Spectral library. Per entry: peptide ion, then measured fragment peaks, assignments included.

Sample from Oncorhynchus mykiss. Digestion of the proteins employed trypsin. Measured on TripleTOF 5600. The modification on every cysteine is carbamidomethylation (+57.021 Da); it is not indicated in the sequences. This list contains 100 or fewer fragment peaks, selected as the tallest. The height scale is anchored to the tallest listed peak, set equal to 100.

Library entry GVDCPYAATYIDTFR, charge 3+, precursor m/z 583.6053
201.124[7.6] (int. ID-CO)|204.133[7.6]|212.106[7.6]|213.158[7.6]|215.111[7.6]|218.063[7.6]
219.146[15.2]|229.119[11.4] (int. ID)|233.129[15.4]|244.127[22.1] (a3)|249.167[11.4]|261.122[15.2] (y4-NH3²⁺)
265.123[11.4]|272.122[19.2] (b3)|276.060[11.4]|286.163[11.4]|318.140[11.4]|332.167[11.4]
403.198[11.4] (int. PYAA)|421.226[11.6]|423.232[24.5] (y3)|486.230[15.4]|518.262[11.4]|521.242[11.4] (y4-NH3)
538.263[100.0] (y4)|539.255[11.6]|648.358[11.6]|650.323[15.2] (y11-H2O²⁺)|651.344[88.6] (y5)|659.328[15.4] (y11²⁺)
722.333[11.4]|747.404[15.2]|748.414[23.0]|753.398[11.4]|763.309[23.0] (b7)|797.360[11.4]
813.445[38.1]|814.411[66.7] (y6)|834.354[19.6] (b8)|894.477[50.1]|915.421[30.8]|915.477[15.4]
916.466[15.4]|917.373[13.4] (b9-H2O)|935.425[27.0]|958.501[8.3]|968.478[15.2] (y8-H2O)|986.467[15.4]
986.535[7.6]|987.508[11.6]|1052.453[7.6]|1057.527[15.2] (y9)|1058.615[7.6]|1221.542[3.8]
1221.597[1.2]|1300.684[7.6]|1317.640[7.6] (y11)|1318.700[4.0]|1748.818[30.4]
Confidence: 0.99